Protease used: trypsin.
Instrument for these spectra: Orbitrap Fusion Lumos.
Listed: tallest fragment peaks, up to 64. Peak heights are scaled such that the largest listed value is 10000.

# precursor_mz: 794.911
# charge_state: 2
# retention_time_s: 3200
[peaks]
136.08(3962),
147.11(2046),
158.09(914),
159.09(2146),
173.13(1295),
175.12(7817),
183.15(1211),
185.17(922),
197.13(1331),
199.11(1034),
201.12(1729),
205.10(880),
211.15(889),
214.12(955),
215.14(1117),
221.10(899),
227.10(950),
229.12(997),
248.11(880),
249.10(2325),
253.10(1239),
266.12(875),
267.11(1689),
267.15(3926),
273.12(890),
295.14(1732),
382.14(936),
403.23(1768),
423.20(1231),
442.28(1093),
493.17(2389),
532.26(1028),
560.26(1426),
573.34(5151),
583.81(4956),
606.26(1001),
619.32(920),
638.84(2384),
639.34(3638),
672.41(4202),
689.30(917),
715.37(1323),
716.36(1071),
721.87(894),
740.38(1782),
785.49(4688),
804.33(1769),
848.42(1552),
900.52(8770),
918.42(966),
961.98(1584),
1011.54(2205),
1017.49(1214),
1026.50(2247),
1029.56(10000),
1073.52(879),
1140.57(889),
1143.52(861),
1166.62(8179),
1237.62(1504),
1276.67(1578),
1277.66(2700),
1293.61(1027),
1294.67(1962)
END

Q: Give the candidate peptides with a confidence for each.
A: FFQHEDIVGLLDR, 99%

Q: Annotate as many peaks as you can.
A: y1-NH3 158.09; y1 175.12; int DI-CO 201.12; int DI 229.12; int HE-H2O 249.10; int QH 266.12; int HE 267.11; a2 267.15; y2-NH3 273.12; b2 295.14; int HED 382.14; y3 403.23; b3 423.20; b4 560.26; y5 573.34; y10^2 583.81; y11-H2O^2 638.84; y11-NH3^2 639.34; y6 672.41; b5 689.30; y7 785.49; b6 804.33; y8 900.52; y9 1029.56; y10 1166.62; y11-H2O 1276.67; y11-NH3 1277.66; y11 1294.67

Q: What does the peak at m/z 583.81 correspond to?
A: That peak, m/z 583.81, is y10^2: the last 10 residues (HEDIVGLLDR), charge 2+.